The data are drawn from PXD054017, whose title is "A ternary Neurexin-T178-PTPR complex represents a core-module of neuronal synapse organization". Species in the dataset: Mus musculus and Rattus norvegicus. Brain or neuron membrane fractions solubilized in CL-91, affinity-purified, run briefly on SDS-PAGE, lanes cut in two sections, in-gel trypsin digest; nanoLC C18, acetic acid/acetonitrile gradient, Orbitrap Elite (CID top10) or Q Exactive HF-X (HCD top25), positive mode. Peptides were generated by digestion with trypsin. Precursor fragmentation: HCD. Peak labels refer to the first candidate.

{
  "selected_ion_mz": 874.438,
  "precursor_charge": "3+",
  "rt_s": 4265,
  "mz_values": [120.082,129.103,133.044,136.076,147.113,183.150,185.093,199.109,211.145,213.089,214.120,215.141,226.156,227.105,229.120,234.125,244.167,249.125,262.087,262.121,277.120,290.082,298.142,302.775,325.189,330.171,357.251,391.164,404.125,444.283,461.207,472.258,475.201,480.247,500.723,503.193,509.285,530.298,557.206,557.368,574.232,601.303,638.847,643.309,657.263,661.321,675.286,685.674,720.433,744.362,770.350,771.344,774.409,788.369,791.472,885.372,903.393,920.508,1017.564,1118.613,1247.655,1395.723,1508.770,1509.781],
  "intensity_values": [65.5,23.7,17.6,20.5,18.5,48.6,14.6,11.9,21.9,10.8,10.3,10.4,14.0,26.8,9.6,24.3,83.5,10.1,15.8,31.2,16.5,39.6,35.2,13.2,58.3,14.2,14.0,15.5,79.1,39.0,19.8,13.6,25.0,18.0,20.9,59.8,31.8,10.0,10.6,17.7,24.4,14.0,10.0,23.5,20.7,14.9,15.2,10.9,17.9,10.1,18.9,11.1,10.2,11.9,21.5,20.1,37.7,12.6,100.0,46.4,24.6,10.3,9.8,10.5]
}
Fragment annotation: y1 +K 147.113, y2 +P 244.167, y3 +L 357.251, y4 +S 444.283, y5 +I 557.368, y6 +Y 720.433, y7 +A 791.472, y8 +E 920.508, y9 +P 1017.564, y9^2 509.285, y10 +T 1118.613, y11 +E 1247.655, y13 +NF 1508.770, b2 +C(+57.02)E 290.082, b3 +N 404.125, b4 +V 503.193, b5 +A 574.232, b6 +T 675.286, b7 +L 788.369, b8 +D 903.393, y1-H2O 129.103, y2-H2O 226.156, b5-NH3 557.206, b6-H2O 657.263, b7-H2O 770.350, b7-NH3 771.344, b8-H2O 885.372, a1 133.044, a2 262.087, a4 475.201, int(PI-CO) 183.150, int(DP-CO) 185.093, int(TP) 199.109, int(PI) 211.145, int(DP) 213.089, int(NV) 214.120, int(TL) 215.141, int(PE) 227.105, int(LD) 229.120, int(NF-CO) 234.125, int(FE-CO) 249.125, int(NF) 262.121, int(FE) 277.120, int(PEA) 298.142, int(PIN) 325.189, int(NFE) 391.164, int(PEAY) 461.207, int(PINF) 472.258, int(PINFE) 601.303, int(PEAYIS) 661.321, immonium F 120.082, immonium Y 136.076, y13+i 1509.781
Peptide call: C(+57.02)ENVATLDPINFETPEAYISLPK
Chance of being right: 0.99
Calculated mass: 2620.2731 Da; Bond coverage: 19 of 22